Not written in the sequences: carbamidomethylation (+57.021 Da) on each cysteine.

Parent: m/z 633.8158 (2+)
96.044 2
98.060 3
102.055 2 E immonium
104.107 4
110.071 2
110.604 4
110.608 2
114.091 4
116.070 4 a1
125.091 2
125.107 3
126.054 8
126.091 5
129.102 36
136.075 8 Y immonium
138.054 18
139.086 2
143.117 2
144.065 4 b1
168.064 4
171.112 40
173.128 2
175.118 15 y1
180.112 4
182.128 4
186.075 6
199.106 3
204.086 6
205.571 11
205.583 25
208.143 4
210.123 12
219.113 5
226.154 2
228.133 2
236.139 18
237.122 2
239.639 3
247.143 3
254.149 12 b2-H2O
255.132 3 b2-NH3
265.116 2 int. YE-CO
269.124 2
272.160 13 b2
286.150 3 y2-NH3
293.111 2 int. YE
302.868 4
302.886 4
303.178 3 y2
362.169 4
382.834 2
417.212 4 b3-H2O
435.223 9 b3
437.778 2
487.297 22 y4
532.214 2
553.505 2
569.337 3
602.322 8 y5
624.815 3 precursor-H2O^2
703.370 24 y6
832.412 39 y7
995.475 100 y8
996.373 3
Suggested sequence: [+42.0106]-TKYETDAIQR
ID confidence: moderate
Lower-ranked matches: TK[+42.0106]YETDAIQR [very low]
The doubt is over which residue is modified.

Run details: Organism: Mus musculus. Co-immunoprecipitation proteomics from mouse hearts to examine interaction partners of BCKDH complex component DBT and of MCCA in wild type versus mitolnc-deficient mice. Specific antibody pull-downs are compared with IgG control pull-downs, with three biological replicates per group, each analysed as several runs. Experimental condition: genotype: wild type; treatment: anti-DBT antibody pull-down. The digestion used trypsin. Instrument: Q Exactive; fragmentation: HCD.